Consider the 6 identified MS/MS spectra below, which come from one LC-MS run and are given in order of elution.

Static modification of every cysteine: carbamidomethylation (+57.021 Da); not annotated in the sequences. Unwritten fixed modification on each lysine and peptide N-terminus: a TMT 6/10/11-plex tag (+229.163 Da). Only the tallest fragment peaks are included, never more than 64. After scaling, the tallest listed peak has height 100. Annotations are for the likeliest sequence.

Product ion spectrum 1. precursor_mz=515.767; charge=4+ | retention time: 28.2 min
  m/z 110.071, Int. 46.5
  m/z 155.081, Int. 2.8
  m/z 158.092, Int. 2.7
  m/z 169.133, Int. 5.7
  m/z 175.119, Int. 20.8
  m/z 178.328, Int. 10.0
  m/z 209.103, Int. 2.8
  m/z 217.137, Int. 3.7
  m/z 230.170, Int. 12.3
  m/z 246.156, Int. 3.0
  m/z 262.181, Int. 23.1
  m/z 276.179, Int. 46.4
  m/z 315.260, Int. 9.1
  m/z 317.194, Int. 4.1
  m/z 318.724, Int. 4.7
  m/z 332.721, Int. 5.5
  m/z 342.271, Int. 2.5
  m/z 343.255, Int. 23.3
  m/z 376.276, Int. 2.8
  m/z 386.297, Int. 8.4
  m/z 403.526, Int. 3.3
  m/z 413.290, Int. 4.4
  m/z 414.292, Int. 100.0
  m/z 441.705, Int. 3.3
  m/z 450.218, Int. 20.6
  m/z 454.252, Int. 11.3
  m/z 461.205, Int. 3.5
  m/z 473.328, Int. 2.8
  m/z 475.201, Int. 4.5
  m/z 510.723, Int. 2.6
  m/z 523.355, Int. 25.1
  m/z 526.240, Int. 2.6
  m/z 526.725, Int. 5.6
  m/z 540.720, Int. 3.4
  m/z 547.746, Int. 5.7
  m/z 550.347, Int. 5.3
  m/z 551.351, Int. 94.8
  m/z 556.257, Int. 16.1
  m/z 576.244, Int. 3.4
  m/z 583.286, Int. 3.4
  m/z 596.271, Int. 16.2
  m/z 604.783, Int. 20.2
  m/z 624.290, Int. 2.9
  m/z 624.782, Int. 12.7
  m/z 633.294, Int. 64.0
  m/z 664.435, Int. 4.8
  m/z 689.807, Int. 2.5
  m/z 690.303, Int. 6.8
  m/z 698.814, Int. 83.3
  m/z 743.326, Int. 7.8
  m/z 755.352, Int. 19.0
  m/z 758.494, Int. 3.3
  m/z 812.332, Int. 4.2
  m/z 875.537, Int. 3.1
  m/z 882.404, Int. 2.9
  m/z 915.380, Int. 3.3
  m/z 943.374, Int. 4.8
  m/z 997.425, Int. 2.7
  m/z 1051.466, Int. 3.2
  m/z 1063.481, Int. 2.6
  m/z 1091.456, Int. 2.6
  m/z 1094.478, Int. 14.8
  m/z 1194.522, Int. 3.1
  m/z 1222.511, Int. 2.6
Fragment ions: immonium H at 110.07 | internal GP at 155.08 | y1-NH3 at 158.09 | y1 at 175.12 | internal AH at 209.10 | intact tag at 230.17 | y2 at 246.16 | b3 2+ at 276.18 | a1 at 315.26 | y3 at 317.19 | b4 2+ at 332.72 | b1 at 343.26 | a2 at 386.30 | y10 3+ at 403.53 | b2 at 414.29 | y7-NH3 2+ at 441.71 | y7 2+ at 450.22 | y4 at 454.25 | a3 at 523.36 | y9-NH3 2+ at 547.75 | b3 at 551.35 | y9 2+ at 556.26 | y10-NH3 2+ at 596.27 | y10 2+ at 604.78 | y11-H2O 2+ at 624.29 | y11-NH3 2+ at 624.78 | y11 2+ at 633.29 | b4 at 664.44 | y12-H2O 2+ at 689.81 | y12-NH3 2+ at 690.30 | y12 2+ at 698.81 | y6 at 743.33 | y13 2+ at 755.35 | y7-NH3 at 882.40 | y8-NH3 at 997.43 | y9-NH3 at 1094.48
Match: IAHIMGPPDRCEHAAR, confident

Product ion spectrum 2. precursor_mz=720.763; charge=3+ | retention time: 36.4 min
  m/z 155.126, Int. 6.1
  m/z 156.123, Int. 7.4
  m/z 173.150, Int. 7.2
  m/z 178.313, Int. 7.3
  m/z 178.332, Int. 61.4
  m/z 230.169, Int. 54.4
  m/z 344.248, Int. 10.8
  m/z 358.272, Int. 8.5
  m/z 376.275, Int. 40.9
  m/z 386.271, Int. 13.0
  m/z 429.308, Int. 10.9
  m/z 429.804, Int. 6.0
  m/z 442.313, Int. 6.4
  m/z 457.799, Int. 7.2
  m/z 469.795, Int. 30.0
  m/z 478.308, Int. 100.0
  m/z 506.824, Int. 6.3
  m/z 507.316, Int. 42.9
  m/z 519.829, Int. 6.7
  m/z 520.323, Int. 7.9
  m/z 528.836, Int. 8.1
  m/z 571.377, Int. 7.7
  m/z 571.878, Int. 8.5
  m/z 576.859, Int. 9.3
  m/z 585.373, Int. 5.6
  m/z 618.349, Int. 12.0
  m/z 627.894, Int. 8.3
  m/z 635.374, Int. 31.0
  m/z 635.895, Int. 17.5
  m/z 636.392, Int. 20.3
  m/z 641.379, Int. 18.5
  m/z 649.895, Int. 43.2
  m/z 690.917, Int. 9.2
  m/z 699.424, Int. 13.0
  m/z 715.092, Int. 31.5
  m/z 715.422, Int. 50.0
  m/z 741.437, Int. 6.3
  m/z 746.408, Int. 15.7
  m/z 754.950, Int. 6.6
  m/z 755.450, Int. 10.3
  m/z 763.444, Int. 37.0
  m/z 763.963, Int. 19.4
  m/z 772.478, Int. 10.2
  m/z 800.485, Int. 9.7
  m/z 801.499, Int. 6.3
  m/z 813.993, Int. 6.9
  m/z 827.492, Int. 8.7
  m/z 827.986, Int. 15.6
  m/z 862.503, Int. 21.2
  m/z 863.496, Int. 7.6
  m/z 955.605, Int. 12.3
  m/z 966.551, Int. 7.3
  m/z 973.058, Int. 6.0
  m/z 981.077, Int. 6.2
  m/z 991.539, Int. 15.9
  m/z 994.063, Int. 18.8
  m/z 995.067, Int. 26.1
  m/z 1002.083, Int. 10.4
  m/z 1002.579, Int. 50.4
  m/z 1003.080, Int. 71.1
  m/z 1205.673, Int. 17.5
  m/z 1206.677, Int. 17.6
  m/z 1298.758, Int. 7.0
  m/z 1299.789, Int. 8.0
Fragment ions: intact tag at 230.17 | a1 at 358.27 | y1 at 376.28 | b1 at 386.27 | b4-NH3 2+ at 469.80 | b4 2+ at 478.31 | y2 at 507.32 | b5-H2O 2+ at 519.83 | b5-NH3 2+ at 520.32 | b5 2+ at 528.84 | b6-NH3 2+ at 576.86 | b6 2+ at 585.37 | y3-NH3 at 618.35 | y3 at 635.37 | b7-NH3 2+ at 641.38 | b7 2+ at 649.90 | b8-NH3 2+ at 690.92 | b8 2+ at 699.42 | p-NH3 3+ at 715.09 | p-NH3 3+ iso1 at 715.42 | y4-NH3 at 746.41 | b9-NH3 2+ at 754.95 | b9-NH3 2+ iso1 at 755.45 | y4 at 763.44 | b10 2+ at 827.49 | y5 at 862.50 | b4 at 955.61 | y6 at 991.54 | y8 at 1205.67 | y8 iso1 at 1206.68
Match: RKPDTIEVQQMK, confident

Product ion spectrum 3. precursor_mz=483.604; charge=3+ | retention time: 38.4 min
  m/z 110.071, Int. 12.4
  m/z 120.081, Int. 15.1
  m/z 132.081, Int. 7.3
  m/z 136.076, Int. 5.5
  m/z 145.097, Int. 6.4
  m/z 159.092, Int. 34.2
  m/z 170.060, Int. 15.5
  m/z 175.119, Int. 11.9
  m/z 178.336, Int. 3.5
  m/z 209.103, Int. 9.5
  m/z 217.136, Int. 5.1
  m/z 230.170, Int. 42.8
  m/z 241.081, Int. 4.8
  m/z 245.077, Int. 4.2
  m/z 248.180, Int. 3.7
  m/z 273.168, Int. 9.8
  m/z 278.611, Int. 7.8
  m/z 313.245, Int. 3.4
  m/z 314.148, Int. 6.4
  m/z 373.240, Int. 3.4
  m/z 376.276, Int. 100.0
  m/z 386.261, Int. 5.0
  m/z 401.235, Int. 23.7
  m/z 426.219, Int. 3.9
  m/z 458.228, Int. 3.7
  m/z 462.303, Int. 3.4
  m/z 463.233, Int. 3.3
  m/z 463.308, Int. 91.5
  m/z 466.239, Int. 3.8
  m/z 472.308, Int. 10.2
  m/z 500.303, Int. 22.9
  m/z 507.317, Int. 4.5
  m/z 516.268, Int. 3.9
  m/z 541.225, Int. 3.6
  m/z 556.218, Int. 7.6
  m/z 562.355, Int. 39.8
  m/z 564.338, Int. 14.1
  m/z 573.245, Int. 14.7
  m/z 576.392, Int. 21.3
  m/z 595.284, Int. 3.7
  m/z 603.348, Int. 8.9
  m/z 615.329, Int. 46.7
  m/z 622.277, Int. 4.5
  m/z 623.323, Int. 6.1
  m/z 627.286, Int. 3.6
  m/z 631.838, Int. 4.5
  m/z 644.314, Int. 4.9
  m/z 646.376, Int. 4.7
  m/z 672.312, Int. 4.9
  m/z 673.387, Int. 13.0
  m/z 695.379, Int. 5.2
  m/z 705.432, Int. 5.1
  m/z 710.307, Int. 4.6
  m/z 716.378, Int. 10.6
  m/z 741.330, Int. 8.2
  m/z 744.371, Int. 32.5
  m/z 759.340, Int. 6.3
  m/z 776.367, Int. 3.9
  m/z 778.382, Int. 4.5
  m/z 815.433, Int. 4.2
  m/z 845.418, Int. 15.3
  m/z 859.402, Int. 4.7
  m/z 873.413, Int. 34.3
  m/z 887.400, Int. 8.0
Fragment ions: intact tag at 230.17 | internal DE at 245.08 | a2 at 373.24 | y1 at 376.28 | b2 at 401.24 | y2 at 463.31 | a3 at 472.31 | b3 at 500.30 | y3 at 576.39 | b4 at 615.33 | y4 at 705.43 | a5 at 716.38 | b5 at 744.37 | a6 at 845.42 | b6 at 873.41
Match: GNVDEELSK, confident

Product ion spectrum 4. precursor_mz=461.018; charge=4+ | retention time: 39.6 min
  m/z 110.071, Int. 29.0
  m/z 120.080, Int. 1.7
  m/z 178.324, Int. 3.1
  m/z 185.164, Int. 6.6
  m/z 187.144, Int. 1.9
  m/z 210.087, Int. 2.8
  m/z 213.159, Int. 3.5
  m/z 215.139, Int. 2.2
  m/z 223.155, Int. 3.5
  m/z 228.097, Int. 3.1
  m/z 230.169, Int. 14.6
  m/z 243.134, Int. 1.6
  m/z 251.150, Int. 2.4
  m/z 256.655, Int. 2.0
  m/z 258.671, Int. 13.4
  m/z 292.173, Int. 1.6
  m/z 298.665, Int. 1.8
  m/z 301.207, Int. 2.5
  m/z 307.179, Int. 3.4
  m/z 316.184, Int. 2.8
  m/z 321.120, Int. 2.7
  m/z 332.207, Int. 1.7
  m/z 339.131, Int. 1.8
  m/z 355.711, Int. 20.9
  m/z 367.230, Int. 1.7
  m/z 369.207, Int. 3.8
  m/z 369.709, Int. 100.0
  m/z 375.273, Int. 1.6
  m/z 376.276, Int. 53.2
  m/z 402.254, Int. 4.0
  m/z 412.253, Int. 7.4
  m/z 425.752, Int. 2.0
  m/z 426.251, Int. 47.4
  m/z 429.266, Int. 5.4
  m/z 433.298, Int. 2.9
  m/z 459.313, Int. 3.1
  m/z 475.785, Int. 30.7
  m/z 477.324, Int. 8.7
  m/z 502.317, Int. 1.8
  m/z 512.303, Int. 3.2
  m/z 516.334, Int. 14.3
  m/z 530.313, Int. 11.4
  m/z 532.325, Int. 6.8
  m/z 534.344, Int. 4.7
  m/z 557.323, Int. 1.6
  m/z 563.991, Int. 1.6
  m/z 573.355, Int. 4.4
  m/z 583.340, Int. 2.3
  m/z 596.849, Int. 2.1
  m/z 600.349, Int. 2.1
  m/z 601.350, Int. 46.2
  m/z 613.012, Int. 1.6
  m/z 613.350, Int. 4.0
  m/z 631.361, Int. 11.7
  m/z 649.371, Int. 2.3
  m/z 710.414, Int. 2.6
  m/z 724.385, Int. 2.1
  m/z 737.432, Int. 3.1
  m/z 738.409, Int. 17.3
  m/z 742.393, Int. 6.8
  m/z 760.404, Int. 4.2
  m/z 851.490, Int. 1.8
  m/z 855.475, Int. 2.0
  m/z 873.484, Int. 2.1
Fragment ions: immonium H at 110.07 | internal IV-CO at 185.16 | internal IV at 213.16 | internal LE-CO at 215.14 | internal HI-CO at 223.16 | intact tag at 230.17 | internal LE at 243.13 | internal HI at 251.15 | y3-H2O 2+ at 258.67 | b1 at 301.21 | y4-H2O 2+ at 316.18 | b5 2+ at 369.71 | y1 at 376.28 | b6 2+ at 426.25 | b2 at 429.27 | y2-H2O at 459.31 | b7 2+ at 475.79 | y2 at 477.32 | a3 at 502.32 | b3-H2O at 512.30 | y3-H2O at 516.33 | b3 at 530.31 | b8 2+ at 532.33 | y3 at 534.34 | a4 at 573.36 | b4-H2O at 583.34 | b9 2+ at 596.85 | b4 at 601.35 | y4-H2O at 631.36 | y4 at 649.37 | a5 at 710.41 | b12-H2O 2+ at 724.39 | b5 at 738.41 | y5-H2O at 760.40 | b6 at 851.49 | y6-H2O at 873.48
Match: AQTAHIVLEDGTK, confident

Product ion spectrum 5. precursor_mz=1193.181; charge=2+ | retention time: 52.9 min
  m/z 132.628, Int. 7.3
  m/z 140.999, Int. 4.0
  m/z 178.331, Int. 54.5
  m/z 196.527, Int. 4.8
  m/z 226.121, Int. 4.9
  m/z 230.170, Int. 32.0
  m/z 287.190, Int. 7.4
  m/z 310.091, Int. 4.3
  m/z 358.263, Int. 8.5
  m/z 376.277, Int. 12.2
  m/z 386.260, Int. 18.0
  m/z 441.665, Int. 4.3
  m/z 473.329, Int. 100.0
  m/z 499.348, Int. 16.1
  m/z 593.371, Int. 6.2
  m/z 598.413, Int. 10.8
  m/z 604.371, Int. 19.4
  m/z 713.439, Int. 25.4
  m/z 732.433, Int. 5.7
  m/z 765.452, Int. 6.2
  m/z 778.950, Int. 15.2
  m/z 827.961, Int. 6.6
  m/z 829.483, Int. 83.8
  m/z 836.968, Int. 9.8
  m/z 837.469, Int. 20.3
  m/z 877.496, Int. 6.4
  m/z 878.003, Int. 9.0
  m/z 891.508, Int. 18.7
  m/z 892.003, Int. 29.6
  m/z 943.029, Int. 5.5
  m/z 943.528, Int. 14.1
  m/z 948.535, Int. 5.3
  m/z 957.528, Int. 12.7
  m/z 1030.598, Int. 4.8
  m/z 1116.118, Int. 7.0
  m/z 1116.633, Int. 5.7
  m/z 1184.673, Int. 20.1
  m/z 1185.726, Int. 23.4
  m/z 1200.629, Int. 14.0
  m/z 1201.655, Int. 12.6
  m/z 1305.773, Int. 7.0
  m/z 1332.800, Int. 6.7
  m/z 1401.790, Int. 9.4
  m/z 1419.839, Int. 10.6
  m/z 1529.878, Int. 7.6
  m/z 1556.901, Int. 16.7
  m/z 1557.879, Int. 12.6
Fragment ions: internal PQ at 226.12 | intact tag at 230.17 | b1 at 287.19 | a2 at 358.26 | y1 at 376.28 | b2 at 386.26 | y2 at 473.33 | b3 at 499.35 | b7 2+ at 593.37 | b4 at 598.41 | y3 at 604.37 | b5 at 713.44 | y4 at 732.43 | b10 2+ at 778.95 | y10-H2O 2+ at 827.96 | y5 at 829.48 | y10 2+ at 836.97 | b12 2+ at 891.51 | b12 2+ iso1 at 892.00 | p-NH3 2+ at 1184.67 | b7 at 1185.73 | y8 at 1200.63 | b8 at 1332.80 | b9 at 1419.84 | b10 at 1556.90
Match: GVIVDKDFSHPQMPK, confident

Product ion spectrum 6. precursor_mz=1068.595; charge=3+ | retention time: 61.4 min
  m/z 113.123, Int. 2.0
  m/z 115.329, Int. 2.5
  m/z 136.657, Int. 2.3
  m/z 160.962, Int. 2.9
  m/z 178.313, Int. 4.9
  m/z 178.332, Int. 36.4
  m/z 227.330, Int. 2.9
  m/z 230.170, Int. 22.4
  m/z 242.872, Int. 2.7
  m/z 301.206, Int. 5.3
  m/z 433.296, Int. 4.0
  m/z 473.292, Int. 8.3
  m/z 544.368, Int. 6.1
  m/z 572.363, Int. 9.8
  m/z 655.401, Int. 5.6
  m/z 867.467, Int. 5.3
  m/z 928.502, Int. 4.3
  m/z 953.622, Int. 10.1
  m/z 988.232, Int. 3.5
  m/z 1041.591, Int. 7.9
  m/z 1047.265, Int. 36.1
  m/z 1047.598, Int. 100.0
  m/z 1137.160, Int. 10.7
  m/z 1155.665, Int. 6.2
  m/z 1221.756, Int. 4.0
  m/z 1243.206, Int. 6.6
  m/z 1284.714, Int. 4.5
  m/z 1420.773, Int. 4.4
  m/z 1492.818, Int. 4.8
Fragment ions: intact tag at 230.17 | b1 at 301.21 | y2 at 433.30 | b3 at 473.29 | a4 at 544.37 | b4 at 572.36 | b5-CH4SO at 655.40 | y4 at 953.62 | p-CH4SO 3+ at 1047.27 | p-CH4SO 3+ iso1 at 1047.60 | y14 2+ at 1137.16 | y6 at 1155.67 | y16 2+ at 1243.21
Match: ATAVM[Oxidation]PDGQFKDISLSDYKGK, probable

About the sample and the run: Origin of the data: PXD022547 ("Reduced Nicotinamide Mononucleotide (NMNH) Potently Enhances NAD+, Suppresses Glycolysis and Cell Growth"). The sample was prepared from Homo sapiens. Cleaved with trypsin. Note that the data were acquired on Orbitrap Fusion Lumos with HCD fragmentation.